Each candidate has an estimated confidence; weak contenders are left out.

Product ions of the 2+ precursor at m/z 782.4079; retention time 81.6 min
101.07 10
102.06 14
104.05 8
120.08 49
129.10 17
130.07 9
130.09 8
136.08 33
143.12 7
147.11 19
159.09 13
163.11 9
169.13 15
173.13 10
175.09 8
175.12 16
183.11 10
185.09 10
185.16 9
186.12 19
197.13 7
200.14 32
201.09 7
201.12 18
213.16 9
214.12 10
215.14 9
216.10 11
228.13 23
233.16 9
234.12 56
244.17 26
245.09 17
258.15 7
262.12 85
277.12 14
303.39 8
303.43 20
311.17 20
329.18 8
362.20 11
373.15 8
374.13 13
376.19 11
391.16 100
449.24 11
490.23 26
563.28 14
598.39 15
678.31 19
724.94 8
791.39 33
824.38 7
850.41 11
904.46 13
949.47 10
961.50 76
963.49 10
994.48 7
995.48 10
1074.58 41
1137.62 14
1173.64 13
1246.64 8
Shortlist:
1. NFEVLGILDNSSQK	99%
PTMs: none | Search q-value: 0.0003 | Neutral mass: 1562.801 Da | Order taken from the database: N1-F2, S12-Q13
Peak annotations: 147.11 = y1+; 362.20 = y3+; 449.24 = y4+; 563.28 = y5+; 678.31 = y6+; 791.39 = y7+; 904.46 = y8+; 961.50 = y9+; 1074.58 = y10+; 1173.64 = y11+; 262.12 = b2+; 391.16 = b3+; 490.23 = b4+; 129.10 = y1-H2O+; 130.09 = y1-NH3+; 258.15 = y2-NH3+; 245.09 = b2-NH3+; 373.15 = b3-H2O+; 374.13 = b3-NH3+; 234.12 = a2+; 185.16 = internal-VL-CO; 213.16 = internal-VL; 216.10 = internal-SQ; 277.12 = internal-FE; 376.19 = internal-FEV; 101.07 = imm. Q; 102.06 = imm. E; 120.08 = imm. F

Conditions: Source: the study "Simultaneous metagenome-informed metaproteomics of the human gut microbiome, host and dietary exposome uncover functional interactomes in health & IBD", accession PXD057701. Species listed for the study: Homo sapiens and Mus musculus. Metagenome-informed metaproteomics of stool and mucosa was used to profile host, dietary and microbial proteins together in mice and humans under colonization, diet changes, antibiotic perturbation and inflammation. These runs are mouse stool samples taken at different days of an antibiotic (ampicillin) perturbation. Protein digestion was performed with trypsin. MS2 fragmentation method: HCD.